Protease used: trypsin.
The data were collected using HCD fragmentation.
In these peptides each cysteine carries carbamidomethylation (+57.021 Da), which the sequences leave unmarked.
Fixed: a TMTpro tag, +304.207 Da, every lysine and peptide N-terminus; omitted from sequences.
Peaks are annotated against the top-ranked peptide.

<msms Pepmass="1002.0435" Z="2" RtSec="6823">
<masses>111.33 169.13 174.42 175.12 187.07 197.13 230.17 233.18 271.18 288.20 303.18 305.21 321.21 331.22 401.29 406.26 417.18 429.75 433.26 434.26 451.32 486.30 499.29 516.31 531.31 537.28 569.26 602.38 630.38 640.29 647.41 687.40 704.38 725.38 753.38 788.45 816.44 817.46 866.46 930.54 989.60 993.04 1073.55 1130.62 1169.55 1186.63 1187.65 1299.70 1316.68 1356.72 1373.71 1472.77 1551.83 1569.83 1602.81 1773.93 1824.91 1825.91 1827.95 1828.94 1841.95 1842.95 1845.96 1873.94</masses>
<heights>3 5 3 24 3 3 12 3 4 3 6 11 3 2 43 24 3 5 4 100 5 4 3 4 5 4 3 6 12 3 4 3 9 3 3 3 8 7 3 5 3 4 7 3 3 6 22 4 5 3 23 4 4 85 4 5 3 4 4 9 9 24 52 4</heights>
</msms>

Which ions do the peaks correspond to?
internal PV-CO (169.13), y1 (175.12), internal GE (187.07), internal PV (197.13), y2-NH3 (271.18), y2 (288.20), intact tag (305.21), y3 (401.29), a1 (406.26), internal LGMD (417.18), b1 (434.26), y4-NH3 (499.29), y4 (516.31), b2 (531.31), internal PVGEGE (569.26), a3 (602.38), b3 (630.38), b4 (687.40), y6 (704.38), a5 (788.45), b5 (816.44), y7 (817.46), y8 (930.54), precursor-H2O 2+ (993.04), b8 (1073.55), y10 (1130.62), b9 (1186.63), y11 (1187.65), b10 (1299.70), y12 (1316.68), b11 (1356.72), y13 (1373.71), y14 (1472.77), y15-H2O (1551.83), y15 (1569.83), b13 (1602.81)

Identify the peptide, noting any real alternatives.
EPVGEGEALLGMDLLR
Confidence: very high